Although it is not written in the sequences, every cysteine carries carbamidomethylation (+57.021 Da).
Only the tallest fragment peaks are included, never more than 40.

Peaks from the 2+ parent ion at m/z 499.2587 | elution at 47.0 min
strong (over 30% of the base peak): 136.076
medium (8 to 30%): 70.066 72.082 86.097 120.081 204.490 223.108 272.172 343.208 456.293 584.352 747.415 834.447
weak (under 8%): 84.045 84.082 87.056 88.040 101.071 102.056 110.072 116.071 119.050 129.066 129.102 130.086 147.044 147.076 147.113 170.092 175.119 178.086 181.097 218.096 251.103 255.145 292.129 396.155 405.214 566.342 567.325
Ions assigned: 175.119: y1; 272.172: y2; 343.208: y3; 456.293: y4; 584.352: y5; 747.415: y6; 834.447: y7; 251.103: b2; 255.145: y2-NH3; 567.325: y5-NH3; 396.155: b3-H2O; 223.108: a2; 292.129: internal YQ; 405.214: internal YQL; 70.066: imm. P; 84.045: imm. Q-NH3; 86.097: imm. L/I; 101.071: imm. Q; 136.076: imm. Y
Hits:
#1 YSYQLAPR	almost certain, 99%
Chemical formula: C46H68N12O13; Precursor error: -0.0 ppm; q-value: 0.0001

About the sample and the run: The proteins underwent trypsin digestion. Measured on Q Exactive.